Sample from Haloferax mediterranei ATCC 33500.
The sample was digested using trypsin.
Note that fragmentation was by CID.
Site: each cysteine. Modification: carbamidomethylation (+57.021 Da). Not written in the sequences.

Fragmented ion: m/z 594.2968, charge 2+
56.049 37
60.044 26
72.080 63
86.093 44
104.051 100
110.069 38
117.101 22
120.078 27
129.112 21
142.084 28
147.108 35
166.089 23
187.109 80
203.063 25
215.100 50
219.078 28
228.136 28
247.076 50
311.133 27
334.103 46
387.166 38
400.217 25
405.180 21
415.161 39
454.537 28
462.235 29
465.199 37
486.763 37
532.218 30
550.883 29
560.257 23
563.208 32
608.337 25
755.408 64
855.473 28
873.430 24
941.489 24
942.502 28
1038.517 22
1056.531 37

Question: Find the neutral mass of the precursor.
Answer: Mass (neutral) 1186.579 Da, computed as (m/z − 1.00728) × 2.

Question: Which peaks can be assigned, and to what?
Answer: 608.337 (y5), 755.408 (y6 +F), 1056.531 (y9 +DSV), 247.076 (b2 +MD), 334.103 (b3 +S), 187.109 (y2-NH3), 1038.517 (y9-H2O), 415.161 (b4-H2O), 219.078 (a2), 462.235 (int(YQLG)), 60.044 (imm S), 72.080 (imm V), 104.051 (imm M)

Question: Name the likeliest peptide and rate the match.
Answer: MDSVFYQLGK
Assignment confidence: good, 90%
Other candidates: nothing close

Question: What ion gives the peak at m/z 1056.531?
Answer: m/z 1056.531 is identified as y9, representing the last 9 residues (DSVFYQLGK), charge 1+.